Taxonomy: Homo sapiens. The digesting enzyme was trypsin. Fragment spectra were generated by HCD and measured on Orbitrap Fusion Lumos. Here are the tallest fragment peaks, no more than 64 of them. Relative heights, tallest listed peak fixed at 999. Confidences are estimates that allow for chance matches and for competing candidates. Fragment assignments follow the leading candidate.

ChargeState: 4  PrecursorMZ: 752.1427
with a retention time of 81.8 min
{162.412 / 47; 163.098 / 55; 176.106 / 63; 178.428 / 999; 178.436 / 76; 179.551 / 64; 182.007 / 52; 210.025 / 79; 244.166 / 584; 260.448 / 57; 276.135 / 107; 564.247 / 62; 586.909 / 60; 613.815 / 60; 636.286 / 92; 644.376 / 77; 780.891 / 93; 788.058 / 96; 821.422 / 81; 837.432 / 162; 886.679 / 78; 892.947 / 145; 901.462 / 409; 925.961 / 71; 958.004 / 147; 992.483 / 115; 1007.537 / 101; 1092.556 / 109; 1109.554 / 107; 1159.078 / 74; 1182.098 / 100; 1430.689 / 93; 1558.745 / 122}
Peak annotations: 244.166: y2 +PK | 163.098: y4+++ +KD | 780.891: y13++ | 837.432: y14++ +L | 901.462: y15++ +Q | 958.004: y16++ +L | 1007.537: y17++ +V | 1109.554: y19++ +GM[Oxidation] | 788.058: y21+++ +SG | 644.376: b6 | 992.483: b10 | 892.947: y15-NH3++ | 276.135: int. FQ
Rank 1: GLFQVVSGGM[Oxidation]VLQLQQGDQVW[Trp->Kynurenin]VEKDPK
Confidence in the match: 0.35
Observed mass: 3004.542 Da